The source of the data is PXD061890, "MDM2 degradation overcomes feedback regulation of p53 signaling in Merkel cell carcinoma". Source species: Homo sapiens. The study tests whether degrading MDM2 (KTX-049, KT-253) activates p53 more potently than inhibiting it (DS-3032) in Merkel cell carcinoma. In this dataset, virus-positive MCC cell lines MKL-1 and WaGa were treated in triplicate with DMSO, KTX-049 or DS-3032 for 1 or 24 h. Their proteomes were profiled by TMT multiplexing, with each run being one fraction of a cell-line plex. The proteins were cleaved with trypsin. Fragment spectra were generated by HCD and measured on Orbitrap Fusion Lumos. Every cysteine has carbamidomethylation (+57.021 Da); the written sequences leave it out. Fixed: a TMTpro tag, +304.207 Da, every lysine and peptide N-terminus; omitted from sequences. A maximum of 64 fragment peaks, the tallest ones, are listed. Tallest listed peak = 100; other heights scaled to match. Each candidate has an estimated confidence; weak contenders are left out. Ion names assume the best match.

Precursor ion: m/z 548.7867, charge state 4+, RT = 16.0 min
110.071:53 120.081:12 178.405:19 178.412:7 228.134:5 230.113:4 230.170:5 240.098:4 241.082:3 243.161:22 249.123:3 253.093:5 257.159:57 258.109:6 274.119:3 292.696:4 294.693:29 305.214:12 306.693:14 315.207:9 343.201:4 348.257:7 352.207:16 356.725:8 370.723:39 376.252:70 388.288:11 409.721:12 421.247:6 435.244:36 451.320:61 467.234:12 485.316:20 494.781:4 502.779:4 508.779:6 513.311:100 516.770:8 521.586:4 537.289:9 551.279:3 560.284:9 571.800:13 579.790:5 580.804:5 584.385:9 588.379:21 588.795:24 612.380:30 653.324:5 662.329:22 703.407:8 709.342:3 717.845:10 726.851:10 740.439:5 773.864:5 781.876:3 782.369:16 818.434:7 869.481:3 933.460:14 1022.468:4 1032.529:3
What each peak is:
mz,ion
451.320,y1
588.379,y2
294.693,y2 2+
703.407,y3
352.207,y3 2+
818.434,y4
409.721,y4 2+
933.460,y5
467.234,y5 2+
1032.529,y6
516.770,y6 2+
560.284,y7 2+
588.795,y8 2+
662.329,y9 2+
726.851,y10 2+
376.252,b1
513.311,b2
257.159,b2 2+
612.380,b3
306.693,b3 2+
740.439,b4
370.723,b4 2+
869.481,b5
435.244,b5 2+
508.779,b6 2+
537.289,b7 2+
580.804,b8 2+
343.201,y3-H2O 2+
551.279,y7-H2O 2+
579.790,y8-H2O 2+
653.324,y9-H2O 2+
717.845,y10-H2O 2+
781.876,y11-H2O 2+
782.369,y11-NH3 2+
571.800,b8-H2O 2+
348.257,a1
485.316,a2
584.385,a3
228.134,int(VQ)
230.113,int(QE-CO)
240.098,int(QE-H2O)
253.093,int(DH)
258.109,int(QE)
110.071,immonium H
120.081,immonium F
305.214,whole tag
Peptide call: AHVQEFGSVDDDHK 99%
Modifications: only the fixed ones; Calculated monoisotopic mass: 2191.1155 Da; Bond coverage: 13 of 13; Source protein: Kinesin light chain 4 (KLC4, Q9NSK0); Species: Homo sapiens; Stretches of unproven order: none